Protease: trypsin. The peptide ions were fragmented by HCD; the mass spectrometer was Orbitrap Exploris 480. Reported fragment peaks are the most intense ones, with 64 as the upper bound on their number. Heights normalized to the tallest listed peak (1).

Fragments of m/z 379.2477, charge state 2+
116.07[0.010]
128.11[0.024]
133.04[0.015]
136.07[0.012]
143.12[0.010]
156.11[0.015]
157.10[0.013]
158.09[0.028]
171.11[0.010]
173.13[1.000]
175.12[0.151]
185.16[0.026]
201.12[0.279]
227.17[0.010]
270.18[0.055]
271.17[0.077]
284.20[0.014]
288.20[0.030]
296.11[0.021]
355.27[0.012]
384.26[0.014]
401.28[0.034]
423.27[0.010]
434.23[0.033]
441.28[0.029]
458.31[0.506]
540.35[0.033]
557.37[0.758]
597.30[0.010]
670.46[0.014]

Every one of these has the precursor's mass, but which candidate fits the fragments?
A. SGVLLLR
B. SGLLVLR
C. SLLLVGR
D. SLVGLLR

Answer D: SLVGLLR.

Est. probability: 99%
Annotation: internal GL-CO at 143.12, internal VG at 157.10, y1-NH3 at 158.09, internal GL at 171.11, a2 at 173.13, y1 at 175.12, b2 at 201.12, internal LL at 227.17, internal LVG at 270.18, y2-NH3 at 271.17, internal GLL at 284.20, y2 at 288.20, y3-NH3 at 384.26, y3 at 401.28, y4-NH3 at 441.28, y4 at 458.31, y5-NH3 at 540.35, y5 at 557.37, y6 at 670.46